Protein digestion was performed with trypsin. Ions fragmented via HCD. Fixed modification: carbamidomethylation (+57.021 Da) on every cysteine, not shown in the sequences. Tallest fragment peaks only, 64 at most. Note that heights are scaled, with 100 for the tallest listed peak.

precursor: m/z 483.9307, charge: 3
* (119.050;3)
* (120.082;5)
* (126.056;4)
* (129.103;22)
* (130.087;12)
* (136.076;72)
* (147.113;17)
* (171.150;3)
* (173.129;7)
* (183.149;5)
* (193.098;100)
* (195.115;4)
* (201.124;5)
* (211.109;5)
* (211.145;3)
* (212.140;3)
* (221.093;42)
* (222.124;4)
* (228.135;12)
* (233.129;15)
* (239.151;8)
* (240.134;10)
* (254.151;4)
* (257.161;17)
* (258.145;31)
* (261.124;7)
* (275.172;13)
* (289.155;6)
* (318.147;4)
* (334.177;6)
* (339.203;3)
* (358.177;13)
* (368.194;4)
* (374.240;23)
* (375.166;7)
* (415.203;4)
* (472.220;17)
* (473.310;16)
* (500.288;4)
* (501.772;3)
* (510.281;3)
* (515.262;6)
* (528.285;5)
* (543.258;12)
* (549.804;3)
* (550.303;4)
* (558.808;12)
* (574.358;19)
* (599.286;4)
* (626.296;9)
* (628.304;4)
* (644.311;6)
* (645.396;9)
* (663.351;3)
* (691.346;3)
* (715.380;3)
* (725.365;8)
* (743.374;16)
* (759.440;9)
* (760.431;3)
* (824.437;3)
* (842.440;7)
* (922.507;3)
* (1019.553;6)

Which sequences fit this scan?
GYIPPYNATVVQK
Confidence: very strong, 99%

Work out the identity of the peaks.
147.113 → y1
275.172 → y2
374.240 → y3
473.310 → y4
574.358 → y5
645.396 → y6
759.440 → y7
922.507 → y8
1019.553 → y9
510.281 → y9²⁺
558.808 → y10²⁺
221.093 → b2
334.177 → b3
528.285 → b5
691.346 → b6
129.103 → y1-H2O
130.087 → y1-NH3
257.161 → y2-H2O
258.145 → y2-NH3
501.772 → y9-NH3²⁺
549.804 → y10-H2O²⁺
193.098 → a2
500.288 → a5
663.351 → a6
173.129 → internal TV-CO
183.149 → internal IP-CO
195.115 → internal PP
201.124 → internal TV
211.145 → internal IP
228.135 → internal VQ
233.129 → internal PY-CO
261.124 → internal PY
358.177 → internal PPY
375.166 → internal PYN
472.220 → internal PPYN
543.258 → internal PPYNA
136.076 → Imm-Y
550.303 → y10-H2O²⁺ 13C

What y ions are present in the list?
y1, y2, y3, y4, y5, y6, y7, y8, y9 and y10.